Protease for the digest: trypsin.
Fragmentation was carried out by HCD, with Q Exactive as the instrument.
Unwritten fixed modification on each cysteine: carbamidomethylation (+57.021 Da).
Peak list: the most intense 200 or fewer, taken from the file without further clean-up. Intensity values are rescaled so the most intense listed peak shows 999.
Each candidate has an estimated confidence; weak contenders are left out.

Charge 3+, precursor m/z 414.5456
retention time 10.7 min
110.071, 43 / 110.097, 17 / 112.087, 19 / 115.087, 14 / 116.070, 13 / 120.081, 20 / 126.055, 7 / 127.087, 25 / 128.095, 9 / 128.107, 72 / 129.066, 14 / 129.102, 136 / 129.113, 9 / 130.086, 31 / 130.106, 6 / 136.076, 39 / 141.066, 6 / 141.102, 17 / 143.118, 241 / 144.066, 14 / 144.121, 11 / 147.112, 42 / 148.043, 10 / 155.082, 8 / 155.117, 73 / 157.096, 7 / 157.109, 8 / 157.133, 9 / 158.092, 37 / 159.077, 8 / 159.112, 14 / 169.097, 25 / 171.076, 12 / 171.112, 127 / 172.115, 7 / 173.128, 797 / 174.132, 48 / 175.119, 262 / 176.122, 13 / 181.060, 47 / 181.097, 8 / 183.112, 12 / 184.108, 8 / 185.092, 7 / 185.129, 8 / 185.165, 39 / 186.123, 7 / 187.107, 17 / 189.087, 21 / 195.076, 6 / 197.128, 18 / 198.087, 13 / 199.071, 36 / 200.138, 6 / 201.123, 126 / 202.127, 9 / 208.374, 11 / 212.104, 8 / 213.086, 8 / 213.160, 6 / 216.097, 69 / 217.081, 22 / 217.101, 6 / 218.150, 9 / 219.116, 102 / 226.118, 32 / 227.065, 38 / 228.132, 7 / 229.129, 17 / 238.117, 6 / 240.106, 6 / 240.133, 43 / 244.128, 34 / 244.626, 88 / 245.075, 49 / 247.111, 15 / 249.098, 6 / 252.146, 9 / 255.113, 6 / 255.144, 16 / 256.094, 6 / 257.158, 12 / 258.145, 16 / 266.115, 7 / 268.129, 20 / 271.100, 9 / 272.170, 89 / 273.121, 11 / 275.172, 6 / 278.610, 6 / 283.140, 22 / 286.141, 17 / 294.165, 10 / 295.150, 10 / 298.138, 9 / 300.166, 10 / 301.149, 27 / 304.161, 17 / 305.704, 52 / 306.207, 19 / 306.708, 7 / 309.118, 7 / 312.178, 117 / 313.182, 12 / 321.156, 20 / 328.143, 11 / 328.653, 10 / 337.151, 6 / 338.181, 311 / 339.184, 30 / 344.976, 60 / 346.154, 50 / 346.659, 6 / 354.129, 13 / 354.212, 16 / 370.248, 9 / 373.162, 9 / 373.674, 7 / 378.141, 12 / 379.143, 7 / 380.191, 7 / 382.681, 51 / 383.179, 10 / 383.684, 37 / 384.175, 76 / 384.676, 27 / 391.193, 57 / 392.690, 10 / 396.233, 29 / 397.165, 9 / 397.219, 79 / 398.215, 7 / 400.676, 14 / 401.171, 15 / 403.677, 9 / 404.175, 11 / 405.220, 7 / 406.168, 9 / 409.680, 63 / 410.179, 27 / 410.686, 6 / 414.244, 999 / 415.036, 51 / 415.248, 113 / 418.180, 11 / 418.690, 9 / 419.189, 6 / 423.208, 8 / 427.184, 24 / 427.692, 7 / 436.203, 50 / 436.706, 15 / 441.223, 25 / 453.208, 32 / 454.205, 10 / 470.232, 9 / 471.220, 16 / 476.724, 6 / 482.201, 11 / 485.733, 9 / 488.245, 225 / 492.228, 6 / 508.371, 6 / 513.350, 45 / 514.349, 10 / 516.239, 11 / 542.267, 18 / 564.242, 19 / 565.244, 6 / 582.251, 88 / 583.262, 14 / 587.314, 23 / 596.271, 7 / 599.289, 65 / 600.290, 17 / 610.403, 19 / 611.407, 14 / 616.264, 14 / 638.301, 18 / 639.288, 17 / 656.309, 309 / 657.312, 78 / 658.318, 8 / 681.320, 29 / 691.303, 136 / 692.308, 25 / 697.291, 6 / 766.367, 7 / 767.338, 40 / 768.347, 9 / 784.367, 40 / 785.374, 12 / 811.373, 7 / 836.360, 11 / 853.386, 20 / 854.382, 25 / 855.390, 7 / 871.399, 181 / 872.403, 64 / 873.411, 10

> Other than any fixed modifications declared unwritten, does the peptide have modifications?
Modifications to report: none.

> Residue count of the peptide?
Residues: 12.

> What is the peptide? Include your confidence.
SIAVSQGGTEHR
Confidence: very strong, 99%

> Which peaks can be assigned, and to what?
110.071 -> Imm-H | 112.087 -> Imm-R-NH3 | 129.113 -> Imm-R | 157.109 -> y1-H2O | 158.092 -> y1-NH3 | 173.128 -> a2 | 174.132 -> a2+i | 175.119 -> y1 | 176.122 -> y1+i | 183.112 -> b2-H2O | 198.087 -> int GGT-H2O | 201.123 -> b2 | 202.127 -> b2+i | 216.097 -> int GGT | 217.101 -> int GGT+i | 240.133 -> int AVS-H2O | 258.145 -> int AVS | 294.165 -> y2-H2O | 295.150 -> y2-NH3 | 312.178 -> y2 | 313.182 -> y2+i | 384.175 -> y7-NH3^2 | 384.676 -> y7-NH3^2+i | 392.690 -> y7^2 | 423.208 -> y3-H2O | 427.692 -> y8-NH3^2 | 436.203 -> y8^2 | 436.706 -> y8^2+i | 441.223 -> y3 | 485.733 -> y9^2 | 542.267 -> y4 | 599.289 -> y5 | 600.290 -> y5+i | 638.301 -> y6-H2O | 639.288 -> y6-NH3 | 656.309 -> y6 | 657.312 -> y6+i | 658.318 -> y6+2i | 767.338 -> y7-NH3 | 768.347 -> y7-NH3+i | 784.367 -> y7 | 785.374 -> y7+i | 853.386 -> y8-H2O | 871.399 -> y8 | 872.403 -> y8+i | 873.411 -> y8+2i